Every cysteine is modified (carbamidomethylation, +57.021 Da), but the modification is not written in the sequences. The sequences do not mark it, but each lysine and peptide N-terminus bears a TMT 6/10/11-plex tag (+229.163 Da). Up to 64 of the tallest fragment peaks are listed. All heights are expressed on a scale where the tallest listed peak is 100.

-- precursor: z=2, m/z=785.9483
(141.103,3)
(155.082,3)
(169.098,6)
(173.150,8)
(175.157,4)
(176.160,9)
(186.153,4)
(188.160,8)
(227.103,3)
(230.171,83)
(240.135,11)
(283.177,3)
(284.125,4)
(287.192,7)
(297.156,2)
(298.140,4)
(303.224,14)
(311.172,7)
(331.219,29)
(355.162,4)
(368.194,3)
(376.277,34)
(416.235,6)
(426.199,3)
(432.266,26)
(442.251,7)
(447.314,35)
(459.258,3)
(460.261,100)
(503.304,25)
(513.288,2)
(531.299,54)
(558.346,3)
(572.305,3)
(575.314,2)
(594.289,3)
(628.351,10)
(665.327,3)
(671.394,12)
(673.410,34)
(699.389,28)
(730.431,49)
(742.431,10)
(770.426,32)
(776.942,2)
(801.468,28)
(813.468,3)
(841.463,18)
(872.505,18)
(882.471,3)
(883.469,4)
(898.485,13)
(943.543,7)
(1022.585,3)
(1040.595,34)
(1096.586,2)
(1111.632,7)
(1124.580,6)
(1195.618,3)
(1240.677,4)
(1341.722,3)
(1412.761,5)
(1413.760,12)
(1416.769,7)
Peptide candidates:
  TEAPAAAGPEAK [99%]
Modifications: only the fixed ones
Molecular formula: C63[13C]8H117N15[15N]2O22
Error: +3.3 ppm
Explained intensity: 89%
Bond coverage: 10 of 11
Protein match: Brain acid soluble protein 1 (Basp1, Q91XV3)
Position in protein: 148-159
Neutral mass: 1569.882 Da
Stretches of unproven order: P9-E10
Annotated peaks:
141.103,int. AP-CO
155.082,int. GP
169.098,int. AP
227.103,int. PE
230.171,tag ion
240.135,int. APA
284.125,int. GPE
297.156,int. AAGP
298.140,int. EAP
303.224,a1
311.172,int. APAA
331.219,b1
355.162,int. AGPE
368.194,int. PAAAG
376.277,y1
432.266,a2
442.251,b2-H2O
447.314,y2
460.261,b2
503.304,a3
513.288,b3-H2O
531.299,b3
558.346,y3-H2O
628.351,b4
671.394,a5
673.410,y4
699.389,b5
730.431,y5
742.431,a6
770.426,b6
776.942,precursor-H2O^2+
801.468,y6
813.468,a7
841.463,b7
872.505,y7
898.485,b8
943.543,y8
1022.585,y9-H2O
1040.595,y9
1096.586,a10
1111.632,y10
1124.580,b10
1195.618,b11
1240.677,y11

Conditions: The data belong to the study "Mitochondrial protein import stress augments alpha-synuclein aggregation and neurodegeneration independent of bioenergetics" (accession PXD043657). Species of origin: Mus musculus. Conditions of this sample: material: spinal cord, Triton X-100 insoluble fraction; extract: 0.5% Triton X-100 insoluble fraction. Digestion was done with trypsin. Tandem mass spectra were obtained on Orbitrap Fusion Lumos.